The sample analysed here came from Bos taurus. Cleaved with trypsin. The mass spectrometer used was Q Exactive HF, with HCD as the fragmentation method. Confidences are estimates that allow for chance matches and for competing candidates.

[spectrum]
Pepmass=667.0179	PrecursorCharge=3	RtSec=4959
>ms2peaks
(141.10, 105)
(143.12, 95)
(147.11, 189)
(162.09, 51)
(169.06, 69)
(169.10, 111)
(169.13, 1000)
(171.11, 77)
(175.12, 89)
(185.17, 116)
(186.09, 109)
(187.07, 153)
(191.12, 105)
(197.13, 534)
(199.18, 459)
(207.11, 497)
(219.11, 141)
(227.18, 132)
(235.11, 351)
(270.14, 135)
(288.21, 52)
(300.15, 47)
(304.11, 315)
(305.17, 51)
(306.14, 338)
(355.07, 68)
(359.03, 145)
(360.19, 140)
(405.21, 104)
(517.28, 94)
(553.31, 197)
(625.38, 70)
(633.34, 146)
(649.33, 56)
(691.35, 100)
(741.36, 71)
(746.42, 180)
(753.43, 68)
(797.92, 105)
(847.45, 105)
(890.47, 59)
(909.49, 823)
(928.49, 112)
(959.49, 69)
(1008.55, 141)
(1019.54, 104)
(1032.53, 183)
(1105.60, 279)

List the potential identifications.
SFAVISEFVEHQIVHTR [0.99]

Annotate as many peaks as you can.
- 175.12: y1
- 207.11: y3(2+)
- 235.11: b2
- 306.14: b3
- 405.21: b4
- 625.38: y5
- 633.34: y10(2+)
- 753.43: y6
- 797.92: y13(2+)
- 847.45: y14(2+)
- 1019.54: y8

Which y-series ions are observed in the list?
y1, y3, y5, y6, y8, y10, y13 and y14.